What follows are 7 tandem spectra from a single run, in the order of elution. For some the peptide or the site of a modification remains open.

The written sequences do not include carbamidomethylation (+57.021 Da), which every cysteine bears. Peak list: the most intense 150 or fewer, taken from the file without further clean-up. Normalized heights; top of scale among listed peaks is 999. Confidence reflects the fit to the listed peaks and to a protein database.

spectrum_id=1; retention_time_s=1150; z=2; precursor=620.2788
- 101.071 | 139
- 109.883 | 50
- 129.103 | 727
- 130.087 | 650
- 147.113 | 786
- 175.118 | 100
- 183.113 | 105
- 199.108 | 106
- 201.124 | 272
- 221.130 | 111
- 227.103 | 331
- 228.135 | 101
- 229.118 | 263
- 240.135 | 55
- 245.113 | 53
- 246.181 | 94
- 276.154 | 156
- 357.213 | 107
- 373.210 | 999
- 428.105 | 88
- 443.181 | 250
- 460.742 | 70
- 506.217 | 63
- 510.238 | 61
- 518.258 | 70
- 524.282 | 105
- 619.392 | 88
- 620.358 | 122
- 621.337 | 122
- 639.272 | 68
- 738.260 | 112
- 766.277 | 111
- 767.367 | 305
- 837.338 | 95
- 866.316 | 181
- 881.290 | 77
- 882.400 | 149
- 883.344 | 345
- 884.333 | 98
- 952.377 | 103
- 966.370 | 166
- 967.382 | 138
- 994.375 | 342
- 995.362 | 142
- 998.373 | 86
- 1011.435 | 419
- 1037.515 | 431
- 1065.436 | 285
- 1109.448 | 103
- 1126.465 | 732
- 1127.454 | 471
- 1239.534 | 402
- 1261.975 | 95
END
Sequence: IDEDNEQQVK and a sodium ion in place of a proton (+21.982 Da), position not fixed by the fragments (90%)
Peak assignments:
- 101.071: imm. Q
- 129.103: y1-18
- 130.087: y1-17
- 147.113: y1
- 201.124: a2
- 228.135: int(QV)
- 229.118: b2
- 246.181: y2
- 357.213: y3-17
- 506.217: y8^2+
- 738.260: b6
- 767.367: y6
- 866.316: b7
- 882.400: y7
- 994.375: b8
- 1011.435: y8
- 1109.448: y9-17
- 1126.465: y9

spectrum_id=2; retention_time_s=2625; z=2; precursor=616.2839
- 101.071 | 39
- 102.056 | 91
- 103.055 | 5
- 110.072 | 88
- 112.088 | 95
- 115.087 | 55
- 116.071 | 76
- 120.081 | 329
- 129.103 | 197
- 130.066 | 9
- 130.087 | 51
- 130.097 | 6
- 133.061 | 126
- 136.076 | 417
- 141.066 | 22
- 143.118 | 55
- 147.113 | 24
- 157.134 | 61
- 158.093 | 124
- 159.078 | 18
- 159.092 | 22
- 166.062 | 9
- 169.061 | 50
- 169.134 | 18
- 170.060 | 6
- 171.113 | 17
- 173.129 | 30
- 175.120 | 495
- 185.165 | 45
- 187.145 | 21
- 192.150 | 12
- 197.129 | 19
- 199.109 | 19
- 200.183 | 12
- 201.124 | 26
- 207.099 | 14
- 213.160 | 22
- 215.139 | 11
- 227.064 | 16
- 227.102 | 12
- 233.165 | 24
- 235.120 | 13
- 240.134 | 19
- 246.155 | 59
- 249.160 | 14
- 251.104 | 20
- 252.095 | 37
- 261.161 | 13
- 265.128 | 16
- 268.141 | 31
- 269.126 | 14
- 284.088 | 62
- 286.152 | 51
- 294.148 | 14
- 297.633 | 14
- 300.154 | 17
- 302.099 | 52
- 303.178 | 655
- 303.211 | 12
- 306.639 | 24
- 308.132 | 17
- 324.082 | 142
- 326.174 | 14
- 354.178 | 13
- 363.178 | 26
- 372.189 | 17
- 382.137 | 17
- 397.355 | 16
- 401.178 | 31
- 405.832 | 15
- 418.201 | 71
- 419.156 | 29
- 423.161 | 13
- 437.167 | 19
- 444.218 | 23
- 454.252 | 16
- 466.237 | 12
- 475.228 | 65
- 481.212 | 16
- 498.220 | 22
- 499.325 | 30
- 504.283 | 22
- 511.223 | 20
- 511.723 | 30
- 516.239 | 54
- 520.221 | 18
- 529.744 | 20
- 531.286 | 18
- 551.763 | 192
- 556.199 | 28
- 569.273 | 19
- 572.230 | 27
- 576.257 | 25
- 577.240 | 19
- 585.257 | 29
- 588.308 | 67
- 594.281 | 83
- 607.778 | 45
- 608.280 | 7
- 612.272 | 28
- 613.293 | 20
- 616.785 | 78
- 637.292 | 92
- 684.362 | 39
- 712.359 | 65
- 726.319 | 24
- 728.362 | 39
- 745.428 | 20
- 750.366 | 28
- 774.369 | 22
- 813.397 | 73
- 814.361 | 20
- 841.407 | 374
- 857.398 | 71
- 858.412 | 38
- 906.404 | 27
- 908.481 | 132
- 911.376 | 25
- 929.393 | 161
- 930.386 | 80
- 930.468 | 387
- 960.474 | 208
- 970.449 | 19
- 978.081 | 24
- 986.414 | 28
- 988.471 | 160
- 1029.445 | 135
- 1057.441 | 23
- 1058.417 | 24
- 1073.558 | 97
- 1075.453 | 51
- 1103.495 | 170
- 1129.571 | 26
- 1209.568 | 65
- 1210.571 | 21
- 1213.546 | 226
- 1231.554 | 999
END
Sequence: EGDYITLDGAR, carrying a sodium ion in place of a proton (+21.982 Da) at an undetermined site (90%)
Peak assignments:
- 112.088: imm. R-17
- 136.076: imm. Y
- 158.093: y1-17
- 175.120: y1
- 246.155: y2
- 286.152: y3-17
- 303.178: y3
- 324.082: b3
- 401.178: y4-17
- 418.201: y4
- 531.286: y5
- 607.778: parent-17^2+
- 608.280: parent-17^2+ 13C
- 745.428: y7
- 814.361: b7
- 908.481: y8
- 911.376: b8-18
- 929.393: b8
- 986.414: b9
- 1057.441: b10
- 1231.554: parent

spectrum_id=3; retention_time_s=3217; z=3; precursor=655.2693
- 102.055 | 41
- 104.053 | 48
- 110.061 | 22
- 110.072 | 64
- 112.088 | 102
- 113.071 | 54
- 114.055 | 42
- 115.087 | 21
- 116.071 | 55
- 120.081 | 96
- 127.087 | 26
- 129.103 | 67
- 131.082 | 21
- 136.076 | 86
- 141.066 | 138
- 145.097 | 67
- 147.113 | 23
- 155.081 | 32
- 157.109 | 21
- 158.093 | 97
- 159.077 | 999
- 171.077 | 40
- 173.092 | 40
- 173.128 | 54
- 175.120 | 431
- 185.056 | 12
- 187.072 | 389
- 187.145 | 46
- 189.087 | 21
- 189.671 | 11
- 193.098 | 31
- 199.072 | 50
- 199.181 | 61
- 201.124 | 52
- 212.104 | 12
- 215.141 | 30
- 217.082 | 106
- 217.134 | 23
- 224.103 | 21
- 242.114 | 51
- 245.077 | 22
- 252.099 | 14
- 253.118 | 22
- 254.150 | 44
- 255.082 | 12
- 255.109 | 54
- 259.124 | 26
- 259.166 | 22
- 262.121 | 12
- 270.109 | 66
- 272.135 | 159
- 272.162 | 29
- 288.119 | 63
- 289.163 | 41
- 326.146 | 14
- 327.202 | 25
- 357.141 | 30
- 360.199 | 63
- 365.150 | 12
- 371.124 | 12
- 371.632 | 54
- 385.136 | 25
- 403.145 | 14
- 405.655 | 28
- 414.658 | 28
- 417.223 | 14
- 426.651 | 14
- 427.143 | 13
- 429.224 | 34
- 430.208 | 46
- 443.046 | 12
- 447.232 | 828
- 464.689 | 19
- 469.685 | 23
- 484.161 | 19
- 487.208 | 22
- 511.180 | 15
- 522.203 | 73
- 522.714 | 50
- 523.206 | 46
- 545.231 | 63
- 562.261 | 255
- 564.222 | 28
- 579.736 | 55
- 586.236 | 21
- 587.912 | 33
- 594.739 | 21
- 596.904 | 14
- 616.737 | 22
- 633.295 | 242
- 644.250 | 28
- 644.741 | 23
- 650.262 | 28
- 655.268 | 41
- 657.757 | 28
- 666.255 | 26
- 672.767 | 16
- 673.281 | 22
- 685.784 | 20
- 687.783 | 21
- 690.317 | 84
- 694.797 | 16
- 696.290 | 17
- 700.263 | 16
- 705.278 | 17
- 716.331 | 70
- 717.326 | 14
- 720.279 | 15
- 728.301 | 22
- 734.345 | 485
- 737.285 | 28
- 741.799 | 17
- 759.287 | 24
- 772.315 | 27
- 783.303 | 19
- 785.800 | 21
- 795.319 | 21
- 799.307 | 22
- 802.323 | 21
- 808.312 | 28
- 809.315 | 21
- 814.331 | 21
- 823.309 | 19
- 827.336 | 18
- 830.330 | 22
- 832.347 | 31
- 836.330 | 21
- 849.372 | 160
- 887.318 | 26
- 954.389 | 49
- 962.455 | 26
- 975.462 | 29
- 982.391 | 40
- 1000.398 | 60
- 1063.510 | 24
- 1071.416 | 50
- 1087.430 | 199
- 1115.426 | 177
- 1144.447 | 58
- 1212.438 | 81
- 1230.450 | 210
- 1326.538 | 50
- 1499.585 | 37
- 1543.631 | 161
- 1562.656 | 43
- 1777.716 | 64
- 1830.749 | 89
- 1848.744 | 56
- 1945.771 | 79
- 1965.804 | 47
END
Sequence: none found

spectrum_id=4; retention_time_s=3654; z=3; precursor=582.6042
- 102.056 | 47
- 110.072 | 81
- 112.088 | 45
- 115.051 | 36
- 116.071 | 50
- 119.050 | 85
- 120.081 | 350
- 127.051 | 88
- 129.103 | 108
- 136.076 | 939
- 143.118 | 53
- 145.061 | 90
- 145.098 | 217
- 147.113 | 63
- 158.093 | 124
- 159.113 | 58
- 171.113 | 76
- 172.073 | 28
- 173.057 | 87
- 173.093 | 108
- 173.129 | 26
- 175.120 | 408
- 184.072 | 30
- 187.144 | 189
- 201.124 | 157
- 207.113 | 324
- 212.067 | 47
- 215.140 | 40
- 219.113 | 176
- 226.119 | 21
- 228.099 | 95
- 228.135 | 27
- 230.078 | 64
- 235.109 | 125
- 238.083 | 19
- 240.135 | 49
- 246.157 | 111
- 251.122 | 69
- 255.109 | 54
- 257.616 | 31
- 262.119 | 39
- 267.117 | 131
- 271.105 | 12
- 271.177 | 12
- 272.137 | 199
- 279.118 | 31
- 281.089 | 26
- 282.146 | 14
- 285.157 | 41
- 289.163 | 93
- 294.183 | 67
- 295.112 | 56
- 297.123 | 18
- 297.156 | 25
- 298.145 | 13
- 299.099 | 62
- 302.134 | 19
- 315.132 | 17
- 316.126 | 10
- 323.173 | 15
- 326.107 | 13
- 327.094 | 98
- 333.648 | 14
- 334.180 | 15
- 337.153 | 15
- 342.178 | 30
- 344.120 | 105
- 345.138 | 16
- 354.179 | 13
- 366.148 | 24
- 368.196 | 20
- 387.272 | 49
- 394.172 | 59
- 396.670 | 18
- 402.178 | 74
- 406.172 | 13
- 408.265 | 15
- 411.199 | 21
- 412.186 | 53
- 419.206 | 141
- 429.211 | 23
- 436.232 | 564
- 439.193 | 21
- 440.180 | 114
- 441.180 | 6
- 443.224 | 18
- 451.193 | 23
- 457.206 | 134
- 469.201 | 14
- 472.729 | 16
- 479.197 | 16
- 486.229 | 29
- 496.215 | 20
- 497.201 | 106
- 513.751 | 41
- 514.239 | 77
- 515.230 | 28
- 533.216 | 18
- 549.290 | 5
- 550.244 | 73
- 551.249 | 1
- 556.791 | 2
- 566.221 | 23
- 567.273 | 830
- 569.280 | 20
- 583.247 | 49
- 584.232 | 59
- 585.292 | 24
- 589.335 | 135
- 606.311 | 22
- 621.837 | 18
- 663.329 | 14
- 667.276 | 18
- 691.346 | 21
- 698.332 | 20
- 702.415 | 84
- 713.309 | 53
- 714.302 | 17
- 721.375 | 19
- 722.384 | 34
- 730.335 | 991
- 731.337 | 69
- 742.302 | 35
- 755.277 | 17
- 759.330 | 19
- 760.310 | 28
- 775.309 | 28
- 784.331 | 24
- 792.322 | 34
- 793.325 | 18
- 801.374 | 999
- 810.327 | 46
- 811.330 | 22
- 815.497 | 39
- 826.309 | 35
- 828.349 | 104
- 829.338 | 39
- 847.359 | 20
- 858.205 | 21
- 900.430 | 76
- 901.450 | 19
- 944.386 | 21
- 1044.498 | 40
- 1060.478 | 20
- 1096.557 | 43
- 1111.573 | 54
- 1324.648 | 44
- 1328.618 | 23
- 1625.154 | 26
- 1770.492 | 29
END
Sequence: N(deam)GGNLGSTGSVAYMFNR (75%); else NGGN(deam)LGSTGSVAYMFNR (10%); else anything else (15%)
Peak assignments, taking the likeliest candidate:
- 112.088: imm. R-17
- 115.051: int(GG)
- 120.081: imm. F
- 136.076: imm. Y
- 143.118: int(LG-28)
- 145.061: a2
- 158.093: y1-17
- 171.113: int(LG)
- 172.073: int(GN)
- 173.057: b2
- 175.120: y1
- 207.113: int(AY-28)
- 212.067: b3-18
- 228.135: int(NL)
- 230.078: b3
- 235.109: int(AY)
- 251.122: int(MF-28)
- 262.119: int(FN)
- 267.117: int(YM-28)
- 272.137: y2-17
- 279.118: int(MF)
- 285.157: int(GNL)
- 289.163: y2
- 295.112: int(YM)
- 316.126: a4
- 326.107: b4-18
- 327.094: b4-17
- 334.180: int(VAY)
- 342.178: int(GGNL)
- 344.120: b4
- 366.148: int(AYM)
- 419.206: y3-17
- 429.211: a5
- 436.232: y3
- 439.193: b5-18
- 440.180: b5-17
- 441.180: b5-17 13C
- 457.206: b5
- 496.215: b6-18
- 497.201: b6-17
- 513.751: y9-18^2+
- 514.239: y9-17^2+
- 550.244: y4-17
- 551.249: y4-17 13C
- 567.273: y4
- 584.232: b7-17
- 713.309: y5-17
- 730.335: y5
- 731.337: a9
- 742.302: b9-17
- 759.330: b9
- 801.374: y6
- 828.349: b10-18
- 829.338: b10-17
- 1044.498: y9

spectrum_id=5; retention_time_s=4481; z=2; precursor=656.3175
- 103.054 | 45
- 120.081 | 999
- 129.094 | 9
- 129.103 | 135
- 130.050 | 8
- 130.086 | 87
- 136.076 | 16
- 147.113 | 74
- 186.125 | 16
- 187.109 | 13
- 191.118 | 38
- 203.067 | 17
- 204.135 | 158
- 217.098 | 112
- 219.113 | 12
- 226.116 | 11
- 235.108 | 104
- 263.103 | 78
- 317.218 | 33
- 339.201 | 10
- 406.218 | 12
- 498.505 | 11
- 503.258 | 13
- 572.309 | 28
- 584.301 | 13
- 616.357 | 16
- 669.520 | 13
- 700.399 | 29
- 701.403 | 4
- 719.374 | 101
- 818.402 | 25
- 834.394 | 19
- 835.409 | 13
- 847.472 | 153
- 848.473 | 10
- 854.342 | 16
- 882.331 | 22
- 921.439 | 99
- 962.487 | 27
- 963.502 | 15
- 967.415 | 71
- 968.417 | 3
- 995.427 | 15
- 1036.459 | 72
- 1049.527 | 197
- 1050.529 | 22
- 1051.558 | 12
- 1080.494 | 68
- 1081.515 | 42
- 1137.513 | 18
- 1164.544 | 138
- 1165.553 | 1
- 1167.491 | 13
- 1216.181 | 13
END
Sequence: no reliable match

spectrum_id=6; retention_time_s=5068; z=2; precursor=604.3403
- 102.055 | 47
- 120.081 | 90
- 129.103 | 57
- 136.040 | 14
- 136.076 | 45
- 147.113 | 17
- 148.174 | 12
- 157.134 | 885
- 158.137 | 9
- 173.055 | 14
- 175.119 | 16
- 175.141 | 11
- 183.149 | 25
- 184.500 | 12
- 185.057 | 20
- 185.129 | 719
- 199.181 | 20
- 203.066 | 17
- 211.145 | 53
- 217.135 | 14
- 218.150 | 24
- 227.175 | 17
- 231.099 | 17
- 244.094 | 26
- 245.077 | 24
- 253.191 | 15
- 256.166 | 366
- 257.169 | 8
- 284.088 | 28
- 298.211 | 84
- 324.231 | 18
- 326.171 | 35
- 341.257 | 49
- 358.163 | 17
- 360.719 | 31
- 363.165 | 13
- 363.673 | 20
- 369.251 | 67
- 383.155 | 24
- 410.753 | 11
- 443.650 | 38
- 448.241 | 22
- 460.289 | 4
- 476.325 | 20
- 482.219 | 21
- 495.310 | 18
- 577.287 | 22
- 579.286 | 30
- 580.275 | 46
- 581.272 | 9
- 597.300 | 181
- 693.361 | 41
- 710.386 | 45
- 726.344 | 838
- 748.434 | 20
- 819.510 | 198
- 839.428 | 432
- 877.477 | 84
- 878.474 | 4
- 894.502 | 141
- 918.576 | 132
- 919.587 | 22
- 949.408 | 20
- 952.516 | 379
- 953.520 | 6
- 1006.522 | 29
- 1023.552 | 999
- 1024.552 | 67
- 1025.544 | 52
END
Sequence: ALALLPFVVNE, carrying a sodium ion in place of a proton (+21.982 Da) at an undetermined site (90%)
Peak assignments:
- 120.081: imm. F
- 157.134: a2
- 158.137: a2 13C
- 183.149: int(LP-28)
- 185.129: b2
- 199.181: int(LL-28)
- 211.145: int(LP)
- 227.175: int(LL)
- 256.166: b3
- 257.169: b3 13C
- 284.088: y2
- 298.211: int(LAL)
- 324.231: int(LLP)
- 341.257: a4
- 369.251: b4
- 383.155: y3
- 482.219: y4
- 726.344: y6
- 839.428: y7
- 952.516: y8
- 953.520: y8 13C
- 1006.522: y9-17
- 1023.552: y9
- 1024.552: y9 13C

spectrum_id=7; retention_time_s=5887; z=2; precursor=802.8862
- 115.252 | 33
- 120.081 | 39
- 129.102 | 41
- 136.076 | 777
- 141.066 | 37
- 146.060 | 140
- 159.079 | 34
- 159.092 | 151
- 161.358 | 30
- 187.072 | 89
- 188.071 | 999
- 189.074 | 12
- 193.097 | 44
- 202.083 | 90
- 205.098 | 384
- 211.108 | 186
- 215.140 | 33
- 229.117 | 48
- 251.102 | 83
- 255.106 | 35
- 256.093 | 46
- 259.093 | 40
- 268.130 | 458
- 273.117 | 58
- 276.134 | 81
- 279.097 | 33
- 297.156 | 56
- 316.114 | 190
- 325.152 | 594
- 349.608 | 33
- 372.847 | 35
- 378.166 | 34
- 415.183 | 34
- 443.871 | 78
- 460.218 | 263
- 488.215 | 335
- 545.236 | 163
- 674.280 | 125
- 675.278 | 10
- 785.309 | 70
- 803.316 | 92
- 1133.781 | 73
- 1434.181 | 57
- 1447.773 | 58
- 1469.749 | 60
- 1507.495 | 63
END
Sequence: LN(-nh3)GGYGEEVLINSAW (75%); else anything else (25%)
Peak assignments:
- 136.076: imm. Y
- 141.066: int(SA-18)
- 159.079: int(SA)
- 159.092: imm. W
- 187.072: int(GE)
- 193.097: b2-18
- 202.083: int(NS)
- 205.098: y1
- 211.108: b2
- 229.117: int(EV)
- 251.102: b3-17
- 259.093: int(EE)
- 268.130: b3
- 273.117: int(NSA)
- 276.134: y2
- 297.156: a4
- 316.114: int(GEE)
- 325.152: b4
- 415.183: int(GEEV)
- 460.218: a5
- 488.215: b5
- 545.236: b6
- 674.280: b7
- 675.278: b7 13C
- 785.309: b8-18

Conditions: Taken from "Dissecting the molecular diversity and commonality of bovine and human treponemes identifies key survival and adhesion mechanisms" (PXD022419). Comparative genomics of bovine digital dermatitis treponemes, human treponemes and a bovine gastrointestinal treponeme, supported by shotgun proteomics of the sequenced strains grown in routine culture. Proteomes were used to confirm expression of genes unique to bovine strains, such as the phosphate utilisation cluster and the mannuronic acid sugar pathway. Sample conditions: material: cell pellet. Proteins were proteolysed with trypsin. Source instrument: Q Exactive.